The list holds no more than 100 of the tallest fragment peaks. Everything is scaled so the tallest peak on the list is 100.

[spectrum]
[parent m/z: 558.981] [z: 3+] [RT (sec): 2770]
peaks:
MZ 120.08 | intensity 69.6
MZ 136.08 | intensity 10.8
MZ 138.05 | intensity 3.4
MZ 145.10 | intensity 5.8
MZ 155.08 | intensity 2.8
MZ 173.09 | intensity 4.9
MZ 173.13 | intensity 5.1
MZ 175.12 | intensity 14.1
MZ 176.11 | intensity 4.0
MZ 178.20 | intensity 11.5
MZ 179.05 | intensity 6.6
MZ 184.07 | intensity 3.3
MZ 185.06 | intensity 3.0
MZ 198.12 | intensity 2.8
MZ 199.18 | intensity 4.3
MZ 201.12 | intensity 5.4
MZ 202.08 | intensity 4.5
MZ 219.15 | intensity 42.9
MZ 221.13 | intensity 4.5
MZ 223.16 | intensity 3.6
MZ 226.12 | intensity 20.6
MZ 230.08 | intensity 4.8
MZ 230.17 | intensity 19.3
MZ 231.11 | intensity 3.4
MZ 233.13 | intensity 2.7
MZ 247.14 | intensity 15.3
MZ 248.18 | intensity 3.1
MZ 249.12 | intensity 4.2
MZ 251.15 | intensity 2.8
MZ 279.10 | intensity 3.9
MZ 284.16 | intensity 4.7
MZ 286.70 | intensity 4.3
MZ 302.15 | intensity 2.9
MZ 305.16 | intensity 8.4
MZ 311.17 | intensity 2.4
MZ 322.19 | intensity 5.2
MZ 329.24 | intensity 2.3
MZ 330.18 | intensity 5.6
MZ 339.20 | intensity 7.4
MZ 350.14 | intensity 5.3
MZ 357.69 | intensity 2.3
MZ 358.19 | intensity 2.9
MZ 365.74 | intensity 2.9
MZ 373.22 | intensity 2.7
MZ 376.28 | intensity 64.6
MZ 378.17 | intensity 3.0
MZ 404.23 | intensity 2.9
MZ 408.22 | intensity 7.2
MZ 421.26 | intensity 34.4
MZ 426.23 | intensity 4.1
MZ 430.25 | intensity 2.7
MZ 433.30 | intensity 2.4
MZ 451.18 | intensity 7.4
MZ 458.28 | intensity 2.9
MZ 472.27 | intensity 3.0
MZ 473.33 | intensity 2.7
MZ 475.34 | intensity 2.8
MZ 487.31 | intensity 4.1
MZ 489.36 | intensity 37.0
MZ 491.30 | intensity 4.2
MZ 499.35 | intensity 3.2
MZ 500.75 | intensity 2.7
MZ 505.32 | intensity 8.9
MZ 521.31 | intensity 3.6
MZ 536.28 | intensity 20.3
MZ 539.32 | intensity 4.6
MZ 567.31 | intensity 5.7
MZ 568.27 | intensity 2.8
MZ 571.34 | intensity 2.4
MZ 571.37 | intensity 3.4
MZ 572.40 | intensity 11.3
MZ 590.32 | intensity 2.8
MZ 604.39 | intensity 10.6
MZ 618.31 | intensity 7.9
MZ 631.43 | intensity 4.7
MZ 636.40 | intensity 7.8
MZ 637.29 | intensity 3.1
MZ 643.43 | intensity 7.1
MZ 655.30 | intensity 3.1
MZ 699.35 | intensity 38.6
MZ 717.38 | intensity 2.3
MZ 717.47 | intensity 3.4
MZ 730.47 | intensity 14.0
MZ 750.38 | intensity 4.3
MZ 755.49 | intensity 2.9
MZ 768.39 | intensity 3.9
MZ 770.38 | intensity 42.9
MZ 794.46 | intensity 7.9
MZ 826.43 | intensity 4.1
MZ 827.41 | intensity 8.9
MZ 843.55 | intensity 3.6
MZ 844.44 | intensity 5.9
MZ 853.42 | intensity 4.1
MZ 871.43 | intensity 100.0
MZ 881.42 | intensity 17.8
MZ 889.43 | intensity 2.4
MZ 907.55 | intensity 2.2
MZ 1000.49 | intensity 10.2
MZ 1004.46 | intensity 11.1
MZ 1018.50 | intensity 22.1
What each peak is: 376.28 -> y1 +K[TMT6plex], 489.36 -> y2 +I, 636.40 -> y3 +M[Oxidation], 794.46 -> y5 +SA, 907.55 -> y6 +I, 230.08 -> b2 +ND, 568.27 -> b5 +PQL, 655.30 -> b6 +S, 768.39 -> b7 +L, 572.40 -> y3-CH4SO, 643.43 -> y4-CH4SO, 730.47 -> y5-CH4SO, 843.55 -> y6-CH4SO, 637.29 -> b6-H2O, 750.38 -> b7-H2O, 202.08 -> a2, 230.17 -> tag ion
Shortlist: {"NDPQLSLISAM[Oxidation]IK[TMT6plex]": 0.99}
Modifications: oxidation on M11 and a TMT 6/10/11-plex tag on K13
Explained intensity: 21%
Bonds covered: 8 of 12
Source protein: Signal transducing adapter molecule 1 (Stam, P70297)
Protein's organism: Mus musculus
Neutral mass: 1673.921 Da

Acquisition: The sample was obtained from Mus musculus. Sample details: run type: fraction series; material: liver; genotype: Hlcs floxed; time: 24 h fasted; tmt mix: eGFP-injected control and iCre-injected Hlcs liver knockout; fraction: 1. Digestion was done with trypsin. The peptide ions were fragmented by HCD; the mass spectrometer was Orbitrap Fusion Lumos.